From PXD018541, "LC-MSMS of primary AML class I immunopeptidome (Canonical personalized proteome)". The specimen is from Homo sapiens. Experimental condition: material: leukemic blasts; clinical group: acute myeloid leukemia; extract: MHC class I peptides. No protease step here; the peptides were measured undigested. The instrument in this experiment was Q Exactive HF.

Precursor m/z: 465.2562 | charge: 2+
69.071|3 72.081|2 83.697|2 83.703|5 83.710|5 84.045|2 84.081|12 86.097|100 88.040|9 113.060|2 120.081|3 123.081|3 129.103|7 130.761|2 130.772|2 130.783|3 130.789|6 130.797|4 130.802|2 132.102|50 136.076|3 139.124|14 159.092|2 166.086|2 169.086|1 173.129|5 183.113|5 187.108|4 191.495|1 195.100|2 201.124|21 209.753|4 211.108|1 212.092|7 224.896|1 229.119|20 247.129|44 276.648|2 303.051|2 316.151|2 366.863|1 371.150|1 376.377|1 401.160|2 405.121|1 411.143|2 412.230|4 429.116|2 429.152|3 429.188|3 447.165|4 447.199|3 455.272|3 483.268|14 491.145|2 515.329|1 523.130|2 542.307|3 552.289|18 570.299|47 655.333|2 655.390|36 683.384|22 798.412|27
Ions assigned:
m/z 132.102: y1
m/z 247.129: y2
m/z 412.230: b4
m/z 483.268: b5
m/z 570.299: b6
m/z 683.384: b7
m/z 798.412: b8
m/z 229.119: y2-18
m/z 552.289: b6-18
m/z 276.648: b6-18^2
m/z 455.272: a5
m/z 542.307: a6
m/z 655.390: a7
m/z 173.129: int. SI-28
m/z 183.113: int. SI-18
m/z 201.124: int. SI
m/z 316.151: int. SID
m/z 86.097: imm. L/I
m/z 88.040: imm. D
Putative peptide: RPSAASIDL, probability 99%
Mods: none | Error: +0.1 ppm | Share of listed intensity explained: 75% | Bonds covered: 5 of 8 | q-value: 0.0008 | Protein's organism: Homo sapiens | Neutral mass: 928.498 Da | Order taken from the database: R1-A4